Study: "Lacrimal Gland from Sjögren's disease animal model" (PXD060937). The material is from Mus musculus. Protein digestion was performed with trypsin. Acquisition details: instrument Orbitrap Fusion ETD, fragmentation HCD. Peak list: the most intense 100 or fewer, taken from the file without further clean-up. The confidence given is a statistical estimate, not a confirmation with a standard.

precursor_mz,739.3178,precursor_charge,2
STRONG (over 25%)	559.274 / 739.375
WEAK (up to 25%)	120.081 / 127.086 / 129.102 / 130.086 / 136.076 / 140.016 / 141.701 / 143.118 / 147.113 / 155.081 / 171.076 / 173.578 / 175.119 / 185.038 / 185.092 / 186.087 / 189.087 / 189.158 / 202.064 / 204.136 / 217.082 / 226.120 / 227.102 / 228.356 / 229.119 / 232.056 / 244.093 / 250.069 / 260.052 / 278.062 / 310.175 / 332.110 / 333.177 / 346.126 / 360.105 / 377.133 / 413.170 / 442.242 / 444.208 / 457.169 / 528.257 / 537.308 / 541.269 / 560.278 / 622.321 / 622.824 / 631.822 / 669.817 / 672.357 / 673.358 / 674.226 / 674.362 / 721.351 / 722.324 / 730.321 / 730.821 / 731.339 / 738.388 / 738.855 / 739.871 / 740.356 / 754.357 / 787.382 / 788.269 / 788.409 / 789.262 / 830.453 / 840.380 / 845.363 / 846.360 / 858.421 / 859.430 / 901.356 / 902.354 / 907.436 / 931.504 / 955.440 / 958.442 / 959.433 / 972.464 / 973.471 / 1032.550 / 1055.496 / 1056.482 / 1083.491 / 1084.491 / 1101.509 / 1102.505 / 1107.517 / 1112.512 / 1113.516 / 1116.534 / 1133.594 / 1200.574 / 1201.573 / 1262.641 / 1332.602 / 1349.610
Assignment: QC[+45.9877]VENADLPEGEK 0.99
Modifications: methylthio (MMTS) blocking on C2
Formula: C59H96N16O24S2
Precursor mass error: -1.0 ppm
Share of listed intensity explained: 41%
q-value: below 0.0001
From protein: 26S proteasome non-ATPase regulatory subunit 1 (Psmd1, Q3TXS7)
Location: 111-123
Species: Mus musculus
Precursor neutral mass: 1476.621 Da
Order not shown by the fragments: Q1-C2, P9-E10, G11-E12
Fragment ions: 129.10 = y1-18, 130.09 = y1-17, 147.11 = y1, 186.09 = int(NA), 227.10 = int(PE), 229.12 = int(VE), 244.09 = int(EN), 250.07 = a2, 260.05 = b2-18, 278.06 = b2, 333.18 = y3, 360.11 = b3-17, 377.13 = b3, 413.17 = int(PEGE), 444.21 = y4-18, 541.27 = y5-18, 559.27 = y5, 560.28 = y5 iso1, 672.36 = y6, 673.36 = y6 iso1, 674.23 = b6-17, 730.32 = precursor-18(2+), 730.82 = precursor-18(2+) iso1, 787.38 = y7, 788.27 = b7-18, 789.26 = b7-17, 858.42 = y8, 859.43 = y8 iso1, 901.36 = b8-18, 902.35 = b8-18 iso1, 955.44 = y9-17, 972.46 = y9, 973.47 = y9 iso1, 1083.49 = y10-18, 1084.49 = y10-18 iso1, 1101.51 = y10, 1102.51 = y10 iso1, 1200.57 = y11, 1201.57 = y11 iso1